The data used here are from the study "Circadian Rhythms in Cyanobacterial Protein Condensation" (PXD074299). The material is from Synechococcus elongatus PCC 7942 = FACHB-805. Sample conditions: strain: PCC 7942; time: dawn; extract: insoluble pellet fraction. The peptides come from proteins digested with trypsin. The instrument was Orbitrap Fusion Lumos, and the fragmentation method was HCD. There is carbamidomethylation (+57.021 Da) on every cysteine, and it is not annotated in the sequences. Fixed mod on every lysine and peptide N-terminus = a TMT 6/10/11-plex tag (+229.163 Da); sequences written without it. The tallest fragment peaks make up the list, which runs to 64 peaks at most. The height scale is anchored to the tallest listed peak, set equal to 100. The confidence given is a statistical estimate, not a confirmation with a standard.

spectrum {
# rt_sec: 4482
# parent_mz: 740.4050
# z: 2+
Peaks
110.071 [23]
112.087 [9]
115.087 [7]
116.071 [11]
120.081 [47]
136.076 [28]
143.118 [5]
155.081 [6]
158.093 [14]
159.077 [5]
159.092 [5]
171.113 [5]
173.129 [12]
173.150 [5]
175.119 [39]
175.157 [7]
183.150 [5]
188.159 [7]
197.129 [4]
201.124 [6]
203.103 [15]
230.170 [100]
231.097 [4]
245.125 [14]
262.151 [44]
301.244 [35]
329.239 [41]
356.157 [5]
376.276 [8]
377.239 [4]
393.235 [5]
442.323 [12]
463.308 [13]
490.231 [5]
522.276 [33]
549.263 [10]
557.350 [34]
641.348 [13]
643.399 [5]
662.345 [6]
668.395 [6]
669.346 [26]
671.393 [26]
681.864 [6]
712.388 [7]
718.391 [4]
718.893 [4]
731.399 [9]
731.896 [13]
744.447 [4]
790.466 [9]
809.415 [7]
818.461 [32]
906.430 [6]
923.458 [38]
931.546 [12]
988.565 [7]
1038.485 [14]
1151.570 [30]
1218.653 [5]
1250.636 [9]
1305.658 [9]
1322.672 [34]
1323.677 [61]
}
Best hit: VIDNFIGTESR
Confidence: secure
Calculated mass: 1478.7932 Da
Explained intensity: 63%
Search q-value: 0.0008
Precursor neutral mass: 1478.795 Da
Residues whose order the peaks leave open: T8-E9
Peak identities:
- 230.170: tag ion
- 120.081: Imm-F
- 262.151: y2+
- 329.239: b1+
- 175.119: y1+
- 923.458: y8+
- 301.244: a1+
- 557.350: b3+
- 818.461: b5+
- 1151.570: y10+
- 671.393: b4+
- 203.103: internal TE-CO
- 1038.485: y9+
- 245.125: y2-NH3+
- 158.093: y1-NH3+
- 731.896: prec-NH3++
- 442.323: b2+
- 931.546: b6+
- 549.263: y5+
- 731.399: prec-H2O++
- 112.087: Imm-R-NH3
- 790.466: a5+
- 809.415: y7+
- 988.565: b7+
- 662.345: y6+
- 906.430: y8-NH3+
- 1218.653: b9+
- 490.231: internal IDNF
- 643.399: a4+
- 143.118: internal IG-CO
- 159.077: internal GT
- 171.113: internal IG
- 231.097: internal TE